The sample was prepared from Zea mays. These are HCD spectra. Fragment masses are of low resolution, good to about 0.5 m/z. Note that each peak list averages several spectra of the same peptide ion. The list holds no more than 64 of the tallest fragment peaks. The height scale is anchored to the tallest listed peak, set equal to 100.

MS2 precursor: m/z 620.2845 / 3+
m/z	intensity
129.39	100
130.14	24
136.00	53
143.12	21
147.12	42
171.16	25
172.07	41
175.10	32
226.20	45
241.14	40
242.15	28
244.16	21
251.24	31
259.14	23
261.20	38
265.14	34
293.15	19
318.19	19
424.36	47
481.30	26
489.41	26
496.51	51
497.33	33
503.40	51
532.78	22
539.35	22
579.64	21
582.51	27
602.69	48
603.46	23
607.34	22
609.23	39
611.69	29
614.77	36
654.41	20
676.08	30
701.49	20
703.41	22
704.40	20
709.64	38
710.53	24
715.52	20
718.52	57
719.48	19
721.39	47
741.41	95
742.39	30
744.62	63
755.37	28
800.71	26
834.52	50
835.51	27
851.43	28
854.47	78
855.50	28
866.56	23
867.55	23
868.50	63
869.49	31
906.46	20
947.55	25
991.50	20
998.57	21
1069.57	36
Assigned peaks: y1 +K (147.12); y2 +N (261.20); y3 +Y (424.36); y4 +D (539.35); y5 +D (654.41); y6 +S (741.41); y7 +L (854.47); y8 +H (991.50); y8++ (496.51); y11++ +DML (676.08); y12++ +H (744.62); y15+++ +GSL (582.51); b2 +NG (172.07); b3 +S (259.14); b7 (755.37); b8 +L (868.50); b9++ +H (503.40); b13++ (718.52); y2-NH3 (244.16); b3-H2O (241.14); b6-NH3 (607.34); b8-NH3 (851.43); a5 (481.30); y1-NH3 or b3++ (130.14); Y immonium (136.00); y6 M+1 (742.39); y7 M+1 (855.50); b8 M+1 (869.49)
Assignment: NGSLHDMLHLSDDYNK
Chance of being right: 99%
Modifications: none
Elemental formula: C78H119N23O28S
Explained intensity: 50%
Bond coverage: 14 of 15
Order not fixed by the main ion series: D6-M7